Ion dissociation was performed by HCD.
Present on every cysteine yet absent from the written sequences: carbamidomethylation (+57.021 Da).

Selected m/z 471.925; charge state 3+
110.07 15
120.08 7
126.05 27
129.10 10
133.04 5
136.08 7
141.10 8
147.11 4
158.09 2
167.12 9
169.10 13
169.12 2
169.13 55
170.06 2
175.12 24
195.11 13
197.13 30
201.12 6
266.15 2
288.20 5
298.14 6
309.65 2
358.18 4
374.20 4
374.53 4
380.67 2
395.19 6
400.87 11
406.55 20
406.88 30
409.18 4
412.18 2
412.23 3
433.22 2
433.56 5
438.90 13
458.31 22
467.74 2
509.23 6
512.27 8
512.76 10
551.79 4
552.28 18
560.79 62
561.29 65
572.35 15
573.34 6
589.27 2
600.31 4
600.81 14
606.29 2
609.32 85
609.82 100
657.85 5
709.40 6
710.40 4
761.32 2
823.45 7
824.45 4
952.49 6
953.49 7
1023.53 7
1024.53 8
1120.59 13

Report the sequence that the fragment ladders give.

From precursor m/z 471.925 and charge 3+, the neutral mass comes to 1412.753 Da.

y ladder (C-terminus first), start = water + proton (19.018):
y1 175.12: +156.10 = R
y2 288.20: +113.08 = L/I
y4 458.31: +170.11 = possibly A + V, or G + L/I (order not shown)
y5 572.35: +114.04 = N
y6 709.40: +137.05 = H
y7 823.45: +114.05 = N
y8 952.49: +129.04 = E
y9 1023.53: +71.04 = A
y10 1120.59: +97.06 = P
Between the last y ion and the whole peptide (MH+): 293.17 = possibly H + R (order not shown)

Result: <gap 293.17>PAENHN<gap 170.11>LR, incomplete where a mass is shown. Any L could be I.

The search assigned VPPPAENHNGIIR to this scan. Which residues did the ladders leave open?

VPP accounts for the 293.17 gap (calc. 293.174).
GI accounts for the 170.11 gap (calc. 170.106).
Its calculated mass is 1412.752 Da, and the precursor gives 1412.753.

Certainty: high
What each peak is: {"110.07": "immonium H", "141.10": "PA-CO internal", "158.09": "y1-NH3", "167.12": "PP-CO internal", "169.10": "PA internal", "169.13": "a2", "175.12": "y1", "195.11": "PP internal", "197.13": "b2", "266.15": "PPA internal", "288.20": "y2", "298.14": "PAE internal", "374.20": "y10^3+", "374.53": "y10^3+ 13C", "395.19": "PPAE internal", "406.55": "y11^3+", "406.88": "y11^3+ 13C", "412.18": "PAEN internal", "412.23": "y7^2+", "438.90": "y12^3+", "458.31": "y4", "467.74": "y8-H2O^2+", "509.23": "PPAEN internal", "512.27": "y9^2+", "551.79": "y10-H2O^2+", "552.28": "y10-NH3^2+", "560.79": "y10^2+", "561.29": "y10^2+ 13C", "572.35": "y5", "600.31": "y11-H2O^2+", "600.81": "y11-NH3^2+", "606.29": "PPPAEN internal", "609.32": "y11^2+", "609.82": "y11^2+ 13C", "657.85": "y12^2+", "709.40": "y6", "823.45": "y7", "952.49": "y8", "953.49": "y8 13C", "1023.53": "y9", "1024.53": "y9 13C", "1120.59": "y10"}